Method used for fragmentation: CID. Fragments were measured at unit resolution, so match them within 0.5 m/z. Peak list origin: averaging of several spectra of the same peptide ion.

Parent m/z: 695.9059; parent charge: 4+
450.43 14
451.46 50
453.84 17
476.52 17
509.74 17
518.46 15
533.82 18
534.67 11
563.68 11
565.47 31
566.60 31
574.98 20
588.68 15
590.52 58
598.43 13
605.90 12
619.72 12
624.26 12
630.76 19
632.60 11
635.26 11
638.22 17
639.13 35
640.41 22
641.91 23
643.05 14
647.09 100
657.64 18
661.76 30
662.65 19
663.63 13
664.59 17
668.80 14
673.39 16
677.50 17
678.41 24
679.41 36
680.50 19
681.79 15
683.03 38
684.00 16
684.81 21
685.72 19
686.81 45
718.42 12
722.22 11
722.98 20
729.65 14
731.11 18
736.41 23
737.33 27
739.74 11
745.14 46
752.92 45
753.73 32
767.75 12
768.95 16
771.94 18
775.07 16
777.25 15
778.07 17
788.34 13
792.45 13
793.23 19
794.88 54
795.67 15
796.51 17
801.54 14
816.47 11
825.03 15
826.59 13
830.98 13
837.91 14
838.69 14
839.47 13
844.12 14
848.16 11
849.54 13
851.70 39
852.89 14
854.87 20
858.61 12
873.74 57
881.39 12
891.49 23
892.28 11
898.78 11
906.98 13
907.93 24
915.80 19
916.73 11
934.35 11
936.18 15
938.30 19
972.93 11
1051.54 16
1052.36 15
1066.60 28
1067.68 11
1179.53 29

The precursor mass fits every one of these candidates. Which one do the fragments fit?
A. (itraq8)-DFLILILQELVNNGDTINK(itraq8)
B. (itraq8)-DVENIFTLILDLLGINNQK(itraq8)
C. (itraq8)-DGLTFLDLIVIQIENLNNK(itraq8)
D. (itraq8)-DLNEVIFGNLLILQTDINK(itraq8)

Answer: C
Matched b and y ions by option: 13 for A, 1 for B, 16 for C and 9 for D.

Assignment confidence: confident
Matched peaks:
451.46,y1
565.47,y2
590.52,b3
639.13,y8++
647.09,b9++
679.41,y3
680.50,y3 isotope
745.14,y10++
752.92,b11++
792.45,y4
801.54,y11++
873.74,b13++
915.80,y13++
938.30,b14++
1066.60,b7
1067.68,b7 isotope